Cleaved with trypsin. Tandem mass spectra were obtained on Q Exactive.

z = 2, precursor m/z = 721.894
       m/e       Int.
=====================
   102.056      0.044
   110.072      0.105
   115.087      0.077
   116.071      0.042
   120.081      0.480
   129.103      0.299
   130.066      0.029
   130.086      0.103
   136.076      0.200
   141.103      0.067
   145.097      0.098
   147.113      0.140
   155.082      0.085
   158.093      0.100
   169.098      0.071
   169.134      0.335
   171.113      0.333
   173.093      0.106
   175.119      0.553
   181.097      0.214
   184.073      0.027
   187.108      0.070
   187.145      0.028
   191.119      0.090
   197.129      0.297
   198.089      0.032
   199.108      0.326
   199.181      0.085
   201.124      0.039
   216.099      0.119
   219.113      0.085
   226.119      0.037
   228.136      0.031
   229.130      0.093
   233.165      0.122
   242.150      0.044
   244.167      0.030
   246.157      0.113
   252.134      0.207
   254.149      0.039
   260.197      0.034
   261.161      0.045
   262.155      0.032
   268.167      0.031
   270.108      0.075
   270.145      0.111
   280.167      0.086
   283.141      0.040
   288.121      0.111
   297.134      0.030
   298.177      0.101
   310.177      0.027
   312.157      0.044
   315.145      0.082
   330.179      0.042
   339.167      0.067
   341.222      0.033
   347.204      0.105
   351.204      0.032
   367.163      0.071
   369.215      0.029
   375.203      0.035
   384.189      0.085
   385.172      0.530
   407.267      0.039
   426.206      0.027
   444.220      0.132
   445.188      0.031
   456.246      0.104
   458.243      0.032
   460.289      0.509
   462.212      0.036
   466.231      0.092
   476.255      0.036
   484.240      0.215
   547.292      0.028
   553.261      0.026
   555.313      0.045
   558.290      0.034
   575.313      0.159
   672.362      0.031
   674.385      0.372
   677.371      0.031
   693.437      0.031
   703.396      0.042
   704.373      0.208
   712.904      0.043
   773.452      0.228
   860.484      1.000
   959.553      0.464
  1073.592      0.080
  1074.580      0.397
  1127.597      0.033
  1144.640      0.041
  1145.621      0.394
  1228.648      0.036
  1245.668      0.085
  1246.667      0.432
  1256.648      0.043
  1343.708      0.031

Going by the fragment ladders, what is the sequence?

The precursor ion at m/z 721.894 carries charge 2+, so its neutral mass is 1441.773 Da.

y series (read from the C-terminus; start 19.018, water plus a proton):
y1 175.119: +156.101 = R
y2 246.157: +71.038 = A
y3 347.204: +101.047 = T
y4 460.289: +113.085 = L/I
y5 575.313: +115.024 = D
y6 674.385: +99.072 = V
y7 773.452: +99.067 = V
y8 860.484: +87.032 = S
y9 959.553: +99.069 = V
y10 1074.580: +115.027 = possibly D
y11 1145.621: +71.041 = A
y12 1246.667: +101.046 = T
y13 1343.708: +97.041 = P
Beyond the last y ion, up to the whole peptide (MH+): 99.07 = V

From the N-terminus, the b series, with one proton (1.007) as its origin:
b2 197.129: +196.122 = a gap (could be P + V, in either order)
b3 298.177: +101.048 = T
b4 369.215: +71.038 = A
b5 484.240: +115.025 = possibly D

The steps fix VPTA(115.025 Da)VSVVDLTAR, where a mass stands for residues that they leave open. L = Leu or Ile.

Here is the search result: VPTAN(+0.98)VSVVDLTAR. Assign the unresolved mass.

N(+0.98) weighs 115.027, for the gap of 115.025.
Calculated mass 1441.778 Da; observed 1441.773 Da.

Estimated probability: 0.99
Annotated peaks: 175.119 y1 | 246.157 y2 | 347.204 y3 | 460.289 y4 | 575.313 y5 | 674.385 y6 | 773.452 y7 | 860.484 y8 | 959.553 y9 | 1074.580 y10 | 1145.621 y11 | 1246.667 y12 | 1343.708 y13 | 672.362 y13++ | 197.129 b2 | 298.177 b3 | 369.215 b4 | 484.240 b5 | 158.093 y1-NH3 | 229.130 y2-NH3 | 330.179 y3-NH3 | 558.290 y5-NH3 | 1127.597 y11-H2O | 1228.648 y12-H2O | 280.167 b3-H2O | 351.204 b4-H2O | 466.231 b5-H2O | 169.134 a2 | 456.246 a5 | 145.097 int TA-CO | 155.082 int TA-H2O | 169.098 int VS-H2O | 171.113 int PT-CO | 173.093 int TA | 181.097 int PT-H2O | 187.108 int VS | 199.108 int PT | 252.134 int PTA-H2O | 270.108 int TAN(+0.98)-H2O | 270.145 int PTA | 288.121 int TAN(+0.98) | 385.172 int PTAN(+0.98)